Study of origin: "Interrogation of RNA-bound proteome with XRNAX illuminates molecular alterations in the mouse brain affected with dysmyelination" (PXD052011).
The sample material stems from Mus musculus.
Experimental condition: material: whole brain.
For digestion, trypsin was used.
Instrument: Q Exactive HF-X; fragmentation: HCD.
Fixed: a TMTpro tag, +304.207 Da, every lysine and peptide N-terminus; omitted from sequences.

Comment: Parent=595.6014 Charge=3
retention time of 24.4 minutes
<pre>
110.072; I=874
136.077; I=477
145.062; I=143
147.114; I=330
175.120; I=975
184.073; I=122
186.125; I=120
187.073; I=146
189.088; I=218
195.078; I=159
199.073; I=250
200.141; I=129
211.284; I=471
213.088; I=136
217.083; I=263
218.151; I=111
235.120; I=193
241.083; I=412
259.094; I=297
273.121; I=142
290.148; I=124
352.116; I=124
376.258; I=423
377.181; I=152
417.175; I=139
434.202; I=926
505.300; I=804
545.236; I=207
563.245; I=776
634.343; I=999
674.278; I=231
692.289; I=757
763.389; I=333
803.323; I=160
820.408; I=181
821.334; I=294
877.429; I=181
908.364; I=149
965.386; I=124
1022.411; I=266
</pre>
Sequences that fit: {"AEEEGGSEEEGSDR": "confident, 99%"}
Modified residues: only the fixed ones
Calculated mass: 1783.7669 Da
Precursor error: +8.7 ppm
Explained intensity: 76%
Backbone bonds with an ion: 13 of 13
Source protein: Neurofilament medium polypeptide (Nefm, P08553)
Protein's organism: Mus musculus
Neutral mass: 1783.782 Da
Order not shown by the fragments: none
Marked peaks:
int(GS)	145.06
y_1	175.12
int(EG)	187.07
int(SE-28)	189.09
int(SE-18)	199.07
int(SE)	217.08
int(EE-18)	241.08
int(EE)	259.09
y_2-17	273.12
y_2	290.15
b_1	376.26
y_3	377.18
y_4-17	417.18
y_4	434.20
b_2	505.30
y_5-18	545.24
y_5	563.25
b_3	634.34
y_6-18	674.28
y_6	692.29
b_4	763.39
y_7-18	803.32
b_5	820.41
y_7	821.33
b_6	877.43
y_8	908.36
y_9	965.39
y_10	1022.41